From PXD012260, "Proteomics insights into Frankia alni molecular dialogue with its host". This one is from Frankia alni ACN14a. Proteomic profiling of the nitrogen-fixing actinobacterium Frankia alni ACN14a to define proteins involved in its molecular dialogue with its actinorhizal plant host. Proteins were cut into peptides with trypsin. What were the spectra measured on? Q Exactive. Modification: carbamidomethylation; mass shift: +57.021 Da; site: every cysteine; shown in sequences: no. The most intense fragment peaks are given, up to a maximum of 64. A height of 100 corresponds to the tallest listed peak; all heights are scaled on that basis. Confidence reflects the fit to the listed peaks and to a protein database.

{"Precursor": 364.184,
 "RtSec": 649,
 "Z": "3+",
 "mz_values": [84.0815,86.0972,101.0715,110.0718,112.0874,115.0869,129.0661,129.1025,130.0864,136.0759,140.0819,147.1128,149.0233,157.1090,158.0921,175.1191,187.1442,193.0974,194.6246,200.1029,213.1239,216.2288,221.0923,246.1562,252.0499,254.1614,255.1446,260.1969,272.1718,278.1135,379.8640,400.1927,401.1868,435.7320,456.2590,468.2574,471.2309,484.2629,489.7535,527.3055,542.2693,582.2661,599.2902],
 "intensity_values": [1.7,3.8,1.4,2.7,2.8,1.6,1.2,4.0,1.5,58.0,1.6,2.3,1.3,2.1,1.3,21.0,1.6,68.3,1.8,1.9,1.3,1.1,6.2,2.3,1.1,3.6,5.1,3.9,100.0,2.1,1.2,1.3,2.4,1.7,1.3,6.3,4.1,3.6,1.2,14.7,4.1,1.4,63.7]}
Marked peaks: [(175.12, "y1"), (272.17, "y2"), (435.73, "y9^2+"), (221.09, "b2"), (278.11, "b3"), (157.11, "y1-18"), (158.09, "y1-17"), (254.16, "y2-18"), (255.14, "y2-17"), (401.19, "b9-18^2+"), (193.10, "a2"), (101.07, "int(GA-28)"), (129.07, "int(GA)"), (200.10, "int(GAA)"), (400.19, "int(AGRD)"), (112.09, "immonium R-17"), (136.08, "immonium Y")]
Interpretation: GYGAAAGRDPR
Confidence in the match: probable, 90%
Modified residues: none
Explained intensity: 67%
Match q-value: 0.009
Protein match: Maltokinase (FRAAL5901, Q0RDE3)